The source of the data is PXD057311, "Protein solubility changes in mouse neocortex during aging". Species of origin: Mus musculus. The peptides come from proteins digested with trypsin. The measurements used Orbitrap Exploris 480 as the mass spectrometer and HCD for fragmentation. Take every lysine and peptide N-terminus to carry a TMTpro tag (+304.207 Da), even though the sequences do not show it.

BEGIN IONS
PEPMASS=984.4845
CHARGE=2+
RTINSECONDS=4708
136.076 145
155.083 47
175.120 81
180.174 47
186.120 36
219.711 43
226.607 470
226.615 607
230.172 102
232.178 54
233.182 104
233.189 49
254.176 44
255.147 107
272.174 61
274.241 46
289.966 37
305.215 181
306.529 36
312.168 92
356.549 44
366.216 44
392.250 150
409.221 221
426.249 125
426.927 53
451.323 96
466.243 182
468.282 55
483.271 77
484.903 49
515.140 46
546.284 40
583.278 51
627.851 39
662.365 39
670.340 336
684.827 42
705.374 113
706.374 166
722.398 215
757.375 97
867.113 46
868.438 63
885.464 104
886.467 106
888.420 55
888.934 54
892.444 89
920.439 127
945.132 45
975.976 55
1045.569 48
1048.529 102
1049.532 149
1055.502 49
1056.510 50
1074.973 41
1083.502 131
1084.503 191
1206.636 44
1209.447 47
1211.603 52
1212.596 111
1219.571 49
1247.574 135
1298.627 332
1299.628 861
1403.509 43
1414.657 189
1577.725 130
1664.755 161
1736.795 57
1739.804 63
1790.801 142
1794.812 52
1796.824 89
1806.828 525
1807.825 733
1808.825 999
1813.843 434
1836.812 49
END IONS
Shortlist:
1. SYDSYYYPAAGPGPR, probability 99%
Monoisotopic mass: 1966.9386 Da | Explained intensity: 32% | Bond coverage: 11 of 14 | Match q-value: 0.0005 | Source protein: Pro-neuregulin-2, membrane-bound isoform (Nrg2, P56974) | Species: Mus musculus | Measured neutral mass: 1966.954 Da | Order not shown by the fragments: Y2-D3, P8-A9, P12-G13
Fragment ions:
136.076: immonium Y
175.120: y1
255.147: y2-NH3
272.174: y2
305.215: cleaved tag
312.168: y3-NH3
392.250: b1
409.221: y4-NH3
426.249: y4
466.243: y5-NH3
483.271: y5
670.340: b3
705.374: y8-NH3
722.398: y8
757.375: b4
868.438: y9-NH3
885.464: y9
886.467: y9 13C
892.444: a5
920.439: b5
975.976: precursor-NH3^2
1048.529: y10
1055.502: a6
1056.510: a6 13C
1083.502: b6
1211.603: y11
1298.627: y12
1414.657: b9